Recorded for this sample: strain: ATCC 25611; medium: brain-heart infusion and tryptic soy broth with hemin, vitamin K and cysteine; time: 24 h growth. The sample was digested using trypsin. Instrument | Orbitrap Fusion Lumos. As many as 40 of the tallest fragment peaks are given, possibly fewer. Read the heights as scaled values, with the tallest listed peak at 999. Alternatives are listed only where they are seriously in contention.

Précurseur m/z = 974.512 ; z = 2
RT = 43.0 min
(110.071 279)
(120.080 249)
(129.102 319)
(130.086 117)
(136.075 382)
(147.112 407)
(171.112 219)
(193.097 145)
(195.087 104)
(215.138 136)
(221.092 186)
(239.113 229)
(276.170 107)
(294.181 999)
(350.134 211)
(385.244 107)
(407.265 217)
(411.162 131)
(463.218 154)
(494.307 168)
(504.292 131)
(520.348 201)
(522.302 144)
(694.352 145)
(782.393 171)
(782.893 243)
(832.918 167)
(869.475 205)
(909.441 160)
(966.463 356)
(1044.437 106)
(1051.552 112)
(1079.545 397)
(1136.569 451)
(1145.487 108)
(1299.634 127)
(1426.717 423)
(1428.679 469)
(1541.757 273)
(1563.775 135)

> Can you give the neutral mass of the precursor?
1947.009 Da, obtained as 2 × (m/z − 1.00728).

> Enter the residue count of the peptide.
18 residues in total.

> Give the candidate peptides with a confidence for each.
VAITHGDTNGIGYELIFK [very strong, 99%]

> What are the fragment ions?
H immonium 110.071 | F immonium 120.080 | y1-H2O 129.102 | y1-NH3 130.086 | Y immonium 136.075 | y1 147.112 | b2 171.112 | internal-GY-CO 193.097 | internal-HG 195.087 | internal-IT 215.138 | internal-GY 221.092 | internal-TH 239.113 | y2-H2O 276.170 | y2 294.181 | internal-GYE 350.134 | b4 385.244 | y3 407.265 | internal-THGD 411.162 | internal-IGYE 463.218 | a5 494.307 | b5-H2O 504.292 | y4 520.348 | b5 522.302 | b7 694.352 | y14 2+ 782.393 | y14 2+ M+1 782.893 | y15 2+ 832.918 | y7 869.475 | b9 909.441 | b10 966.463 | a11 1051.552 | b11 1079.545 | b12 1136.569 | b13 1299.634 | y13 1426.717 | b14 1428.679 | b15 1541.757 | y14 1563.775

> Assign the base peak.
m/z 294.181 is due to y2, that is, the last 2 residues (FK), charge 1+.

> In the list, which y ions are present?
y1, y2, y3, y4, y7, y13, y14 and y15.

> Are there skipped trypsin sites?
No site was missed.

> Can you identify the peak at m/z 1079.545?
m/z 1079.545 is assigned as b11, that is, the first 11 residues (VAITHGDTNGI), charge 1+.